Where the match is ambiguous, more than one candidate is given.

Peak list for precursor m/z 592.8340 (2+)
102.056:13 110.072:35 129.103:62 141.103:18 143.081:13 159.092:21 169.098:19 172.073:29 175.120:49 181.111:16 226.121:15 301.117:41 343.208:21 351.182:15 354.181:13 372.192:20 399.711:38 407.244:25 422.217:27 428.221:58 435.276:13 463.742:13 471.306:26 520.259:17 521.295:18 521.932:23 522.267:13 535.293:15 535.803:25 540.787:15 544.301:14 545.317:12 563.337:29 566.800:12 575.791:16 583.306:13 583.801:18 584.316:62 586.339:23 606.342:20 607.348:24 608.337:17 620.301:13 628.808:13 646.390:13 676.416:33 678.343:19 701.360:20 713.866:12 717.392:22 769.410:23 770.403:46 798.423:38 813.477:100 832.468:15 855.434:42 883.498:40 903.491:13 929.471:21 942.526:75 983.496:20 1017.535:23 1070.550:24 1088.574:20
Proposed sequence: NKEHLQFIR
Posterior probability: 0.99
Calculated monoisotopic mass: 1183.6462 Da | Matched intensity: 30% | Bond coverage: 6 of 8 | Protein match: histidine kinase (C3Y92_14775, A0A4P6I3F7) | Order not shown by the fragments: N1-K2, F7-I8
Peak annotations: imm. E (102.056), imm. H (110.072), y1 (175.120), b2-17 (226.121), b3-18 (354.181), b3 (372.192), y6^2 (407.244), y3 (435.276), y4 (563.337), parent-17^2 (584.316), y5 (676.416), y6 (813.477), y7 (942.526)
Probable co-eluting peptide: AAAHAVWSGAGPDDKAPR [z=3] - b2 (143.081), b4 (351.182), b5 (422.217), y4 (471.306), y5 (586.339), y6 (701.360), y7 (798.423), y8 (855.434), y10 (983.496)

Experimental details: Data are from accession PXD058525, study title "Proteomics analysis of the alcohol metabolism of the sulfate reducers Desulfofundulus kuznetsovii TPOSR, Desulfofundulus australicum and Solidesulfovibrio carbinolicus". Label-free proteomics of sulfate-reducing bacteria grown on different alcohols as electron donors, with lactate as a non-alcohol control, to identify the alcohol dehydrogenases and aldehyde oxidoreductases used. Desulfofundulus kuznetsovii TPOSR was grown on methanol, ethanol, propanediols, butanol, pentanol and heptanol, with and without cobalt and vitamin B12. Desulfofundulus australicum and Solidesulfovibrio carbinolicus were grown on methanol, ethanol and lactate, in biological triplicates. Sample conditions: material: cells; genotype: wild type; treatment: electron donor: ethanol; dose: 20 mM; medium: sulfate basal medium with cobalt and vitamin B12; time: mid-exponential phase. Proteins were cut into peptides with trypsin. Note that the data were acquired on Orbitrap Exploris 480 with HCD fragmentation.